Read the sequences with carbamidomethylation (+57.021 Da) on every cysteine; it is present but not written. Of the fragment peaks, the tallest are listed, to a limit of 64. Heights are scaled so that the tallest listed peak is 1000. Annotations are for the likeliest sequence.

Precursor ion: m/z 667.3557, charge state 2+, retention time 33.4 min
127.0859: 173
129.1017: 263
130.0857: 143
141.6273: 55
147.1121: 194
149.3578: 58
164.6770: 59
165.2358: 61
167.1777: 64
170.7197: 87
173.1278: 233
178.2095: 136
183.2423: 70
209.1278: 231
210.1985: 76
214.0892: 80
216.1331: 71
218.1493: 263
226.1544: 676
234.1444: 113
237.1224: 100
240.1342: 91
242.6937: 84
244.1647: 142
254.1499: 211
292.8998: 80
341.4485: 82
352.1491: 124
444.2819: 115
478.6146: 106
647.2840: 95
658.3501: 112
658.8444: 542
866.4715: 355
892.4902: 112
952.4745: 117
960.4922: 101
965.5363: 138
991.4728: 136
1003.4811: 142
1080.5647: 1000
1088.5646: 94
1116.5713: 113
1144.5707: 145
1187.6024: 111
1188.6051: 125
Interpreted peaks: y(9) 1080.5647, a(2) 226.1544, prec-NH3^2 658.8444, y(7) 866.4715, y(1)-H2O 129.1017, y(2) 218.1493, b(2) 254.1499, y(1) 147.1121, a(1) 127.0859, y(1)-NH3 130.0857, b(8) 1003.4811, y(8) 965.5363, b(10) isotope 1188.6051, b(3)-NH3 352.1491, b(9) 1116.5713, prec-H2O^2 658.3501, b(10) 1187.6024, b(2)-NH3 237.1224, a(9) 1088.5646
Shortlist:
* (+26)-QVDVSYREIAK (prob. 55%)
* something else (prob. 45%)
Precursor neutral mass: 1332.697 Da

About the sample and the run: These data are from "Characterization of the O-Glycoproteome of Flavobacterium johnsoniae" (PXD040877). Sample species: Flavobacterium johnsoniae UW101. Conditions of this sample: strain: UW101; extract: SDS-PAGE gel bands, trypsin digest. Proteolytic enzyme: trypsin. Acquisition was done on Orbitrap Fusion Lumos.